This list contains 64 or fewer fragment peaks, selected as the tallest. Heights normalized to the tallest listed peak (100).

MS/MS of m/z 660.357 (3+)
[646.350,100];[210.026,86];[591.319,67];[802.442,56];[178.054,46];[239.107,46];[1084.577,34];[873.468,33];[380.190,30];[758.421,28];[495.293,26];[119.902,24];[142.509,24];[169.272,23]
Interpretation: APQVVTTTPPNAGVTGALER (prob. 90%)
Mods: none
Elemental formula: C85H143N25O29
Calculated mass: 1978.0484 Da
Backbone bonds with an ion: 5 of 19
Measured neutral mass: 1978.049 Da
Explained peaks: internal PPNA at 380.190 | b5 at 495.293 | y12^2 at 591.319 | y6 at 646.350 | y8 at 802.442 | y11 at 1084.577

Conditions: Cleaved with trypsin. The instrument was Q Exactive, and the fragmentation method was HCD.